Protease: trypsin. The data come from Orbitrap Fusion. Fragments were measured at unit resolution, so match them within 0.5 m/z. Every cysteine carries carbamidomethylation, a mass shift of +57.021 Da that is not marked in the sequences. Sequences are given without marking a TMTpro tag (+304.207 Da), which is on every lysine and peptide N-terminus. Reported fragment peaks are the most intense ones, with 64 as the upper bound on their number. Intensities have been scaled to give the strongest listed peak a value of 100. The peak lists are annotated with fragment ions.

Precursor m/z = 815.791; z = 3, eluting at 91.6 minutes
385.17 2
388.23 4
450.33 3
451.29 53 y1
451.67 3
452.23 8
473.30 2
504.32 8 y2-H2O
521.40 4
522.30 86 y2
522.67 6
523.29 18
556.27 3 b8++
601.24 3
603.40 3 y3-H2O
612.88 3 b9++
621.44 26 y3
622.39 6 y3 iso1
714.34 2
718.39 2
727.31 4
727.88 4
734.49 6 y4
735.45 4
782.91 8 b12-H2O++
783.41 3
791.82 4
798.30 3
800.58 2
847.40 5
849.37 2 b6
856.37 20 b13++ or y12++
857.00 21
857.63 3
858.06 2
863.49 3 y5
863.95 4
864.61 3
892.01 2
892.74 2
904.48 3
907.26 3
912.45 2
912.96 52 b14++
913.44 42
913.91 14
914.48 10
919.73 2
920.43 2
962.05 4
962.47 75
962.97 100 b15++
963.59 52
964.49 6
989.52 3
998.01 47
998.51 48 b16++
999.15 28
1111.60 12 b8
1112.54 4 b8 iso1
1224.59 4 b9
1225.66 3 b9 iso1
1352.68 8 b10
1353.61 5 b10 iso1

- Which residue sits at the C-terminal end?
  Residue: lysine (K).

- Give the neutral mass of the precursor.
  The value is 2444.351 Da, the product of (m/z − 1.00728) and 3.

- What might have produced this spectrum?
    GGSQTNYVLQTEELVAK	99%

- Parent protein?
  Semenogelin II (A0A5F8AN13), residues 182 to 198; the same sequence is also encoded elsewhere (other genes: 2).